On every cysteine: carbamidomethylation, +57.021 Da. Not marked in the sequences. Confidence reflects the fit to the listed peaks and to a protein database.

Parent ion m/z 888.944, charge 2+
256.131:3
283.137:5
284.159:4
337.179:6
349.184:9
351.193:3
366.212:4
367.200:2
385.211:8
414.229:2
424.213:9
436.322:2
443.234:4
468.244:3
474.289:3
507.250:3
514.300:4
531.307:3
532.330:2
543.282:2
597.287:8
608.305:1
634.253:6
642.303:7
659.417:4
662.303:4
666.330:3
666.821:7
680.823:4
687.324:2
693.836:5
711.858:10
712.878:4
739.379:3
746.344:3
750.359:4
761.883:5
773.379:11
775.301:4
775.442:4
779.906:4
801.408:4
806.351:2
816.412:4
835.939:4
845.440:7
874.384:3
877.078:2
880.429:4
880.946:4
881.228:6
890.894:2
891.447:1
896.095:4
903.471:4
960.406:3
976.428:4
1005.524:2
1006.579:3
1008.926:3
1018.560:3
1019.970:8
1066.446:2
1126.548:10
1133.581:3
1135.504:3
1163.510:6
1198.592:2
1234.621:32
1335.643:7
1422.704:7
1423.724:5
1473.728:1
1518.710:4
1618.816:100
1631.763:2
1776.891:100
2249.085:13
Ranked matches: {"SAPVSTTETEDKGDVIK": 0.99}
Calculated mass: 1775.8789 Da
Explained intensity: 59%
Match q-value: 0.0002
Species: Homo sapiens
Precursor neutral mass: 1775.873 Da
Order not fixed by the main ion series: E10-D11, D14-K17
Peaks accounted for: 256.131 b3, 385.211 internal PVST, 424.213 b5-H2O, 443.234 y8-H2O++, 474.289 y4, 514.300 y5-NH3, 531.307 y5, 543.282 b6, 659.417 y6, 711.858 y13++, 750.359 b15-H2O++, 773.379 b8, 801.408 y15-NH3++, 845.440 y16++, 880.429 prec-NH3++, 903.471 y8, 1133.581 y10, 1234.621 y11, 1335.643 y12, 1422.704 y13, 1618.816 y15, 1776.891 prec

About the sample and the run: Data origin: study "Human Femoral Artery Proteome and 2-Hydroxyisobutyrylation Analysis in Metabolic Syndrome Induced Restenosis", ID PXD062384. The sample material stems from Homo sapiens. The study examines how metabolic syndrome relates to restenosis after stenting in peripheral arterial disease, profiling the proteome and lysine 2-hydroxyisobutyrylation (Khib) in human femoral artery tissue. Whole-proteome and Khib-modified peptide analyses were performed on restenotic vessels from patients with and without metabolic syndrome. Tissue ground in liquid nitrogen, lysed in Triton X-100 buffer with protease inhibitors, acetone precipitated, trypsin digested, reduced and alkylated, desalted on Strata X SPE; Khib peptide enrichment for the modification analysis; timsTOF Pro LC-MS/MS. The proteins were cleaved with trypsin. Acquisition instrument: timsTOF Pro. Fragment m/z values are singly charged equivalents where a charge could be assigned, and as recorded otherwise.